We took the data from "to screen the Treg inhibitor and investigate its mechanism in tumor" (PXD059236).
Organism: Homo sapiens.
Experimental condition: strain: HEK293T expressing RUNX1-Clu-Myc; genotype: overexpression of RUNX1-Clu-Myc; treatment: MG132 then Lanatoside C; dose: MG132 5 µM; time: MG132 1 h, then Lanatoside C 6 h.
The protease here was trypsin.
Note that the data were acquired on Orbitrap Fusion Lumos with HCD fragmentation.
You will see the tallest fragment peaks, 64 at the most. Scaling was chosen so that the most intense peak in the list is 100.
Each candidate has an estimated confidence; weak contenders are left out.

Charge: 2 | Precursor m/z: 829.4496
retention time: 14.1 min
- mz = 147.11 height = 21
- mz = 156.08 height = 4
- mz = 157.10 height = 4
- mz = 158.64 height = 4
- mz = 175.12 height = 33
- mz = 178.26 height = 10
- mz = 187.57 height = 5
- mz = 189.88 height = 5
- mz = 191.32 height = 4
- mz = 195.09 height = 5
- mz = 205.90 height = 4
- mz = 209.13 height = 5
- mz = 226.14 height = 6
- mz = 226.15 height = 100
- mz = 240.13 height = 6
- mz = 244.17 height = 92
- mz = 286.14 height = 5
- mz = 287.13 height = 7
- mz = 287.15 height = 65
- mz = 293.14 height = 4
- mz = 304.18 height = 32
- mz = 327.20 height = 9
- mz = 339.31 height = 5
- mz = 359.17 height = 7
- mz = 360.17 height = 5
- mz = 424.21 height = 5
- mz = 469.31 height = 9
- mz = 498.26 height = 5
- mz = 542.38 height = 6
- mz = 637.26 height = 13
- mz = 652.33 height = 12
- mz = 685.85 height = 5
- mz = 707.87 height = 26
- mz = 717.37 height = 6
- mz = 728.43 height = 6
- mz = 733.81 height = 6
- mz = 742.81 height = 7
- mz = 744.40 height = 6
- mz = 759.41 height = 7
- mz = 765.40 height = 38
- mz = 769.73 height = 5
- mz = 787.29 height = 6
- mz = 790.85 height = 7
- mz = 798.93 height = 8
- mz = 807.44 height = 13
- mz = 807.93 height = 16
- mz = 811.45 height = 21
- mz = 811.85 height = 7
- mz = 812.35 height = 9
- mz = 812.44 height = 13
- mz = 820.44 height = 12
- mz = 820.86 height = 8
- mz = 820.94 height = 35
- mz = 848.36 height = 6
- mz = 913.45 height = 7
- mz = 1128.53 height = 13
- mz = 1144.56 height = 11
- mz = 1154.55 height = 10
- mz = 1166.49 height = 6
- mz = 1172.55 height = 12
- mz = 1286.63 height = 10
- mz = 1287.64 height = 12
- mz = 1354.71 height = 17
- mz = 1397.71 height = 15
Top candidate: FRHGFREGTTPKPK (confidence 99%)
Modifications: none; Precursor mass error: -0.1 ppm; Intensity explained: 55%; Bonds covered: 7 of 13; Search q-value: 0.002; Protein: Large ribosomal subunit protein eL37 (RPL37, P61927)
Interpreted peaks: 147.11 (y1); 244.17 (y2); 469.31 (y4); 728.43 (y7); 1354.71 (y12); 304.18 (b2); 498.26 (b4); 1286.63 (b11); 707.87 (b12(2+)); 226.15 (y2-18); 287.15 (b2-17); 424.21 (b3-17); 1172.55 (b10-17); 1397.71 (b12-17); 820.44 (p-18(2+)); 820.94 (p-17(2+)); 195.09 (internal HG); 327.20 (internal TPK); 1287.64 (b11 M+1)